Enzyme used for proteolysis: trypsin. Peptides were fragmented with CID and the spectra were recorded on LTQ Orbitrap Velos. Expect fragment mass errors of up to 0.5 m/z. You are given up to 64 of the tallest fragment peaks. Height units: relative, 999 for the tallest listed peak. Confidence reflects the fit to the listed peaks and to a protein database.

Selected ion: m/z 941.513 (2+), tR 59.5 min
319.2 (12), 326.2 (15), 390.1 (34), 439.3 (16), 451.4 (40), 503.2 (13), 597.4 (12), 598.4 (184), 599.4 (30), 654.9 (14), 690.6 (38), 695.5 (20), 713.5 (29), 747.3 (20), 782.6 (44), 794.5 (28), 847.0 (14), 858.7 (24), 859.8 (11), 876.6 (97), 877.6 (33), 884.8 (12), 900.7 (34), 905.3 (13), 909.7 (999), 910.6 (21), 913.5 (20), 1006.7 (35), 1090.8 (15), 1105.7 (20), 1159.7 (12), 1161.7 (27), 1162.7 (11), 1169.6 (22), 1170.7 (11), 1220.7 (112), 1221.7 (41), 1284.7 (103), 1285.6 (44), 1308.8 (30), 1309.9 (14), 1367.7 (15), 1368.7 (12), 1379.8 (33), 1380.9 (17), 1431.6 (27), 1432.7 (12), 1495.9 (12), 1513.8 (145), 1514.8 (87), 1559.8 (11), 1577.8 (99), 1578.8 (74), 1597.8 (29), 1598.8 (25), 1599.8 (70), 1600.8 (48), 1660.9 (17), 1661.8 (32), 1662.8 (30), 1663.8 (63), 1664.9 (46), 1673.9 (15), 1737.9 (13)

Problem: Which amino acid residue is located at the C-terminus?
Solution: Residue: lysine (K).

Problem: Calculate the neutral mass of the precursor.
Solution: Evaluating 2 × (m/z − 1.00728) gives 1881.011 Da.

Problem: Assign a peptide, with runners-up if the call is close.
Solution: (+42.01)-M(+15.99)EAIAK(+304.21)YDFK(+304.21), high

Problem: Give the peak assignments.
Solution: 598.4: y2; 1284.7: b8; 876.6: y4; 1285.6: b8 M+1; 782.6: y8²⁺; 451.4: y1; 690.6: y6²⁺; 1006.7: b6; 390.1: b3; 1379.8: y6; 877.6: y4 M+1; 599.4: y2 M+1; 1308.8: y5; 713.5: y3; 1431.6: b9; 858.7: y4-H2O; 1169.6: b7; 695.5: y3-H2O; 1380.9: y6 M+1; 1309.9: y5 M+1; 503.2: b4; 1432.7: b9 M+1; 1170.7: b7 M+1; 859.8: y4-H2O M+1

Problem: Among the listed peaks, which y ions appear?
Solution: y1, y2, y3, y4, y5, y6 and y8.

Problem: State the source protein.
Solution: Growth factor receptor-bound protein 2 (Grb2, P62994, Rattus norvegicus), residues 1 to 10 (shared; other genes: 1).

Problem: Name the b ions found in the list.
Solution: b3, b4, b6, b7, b8 and b9.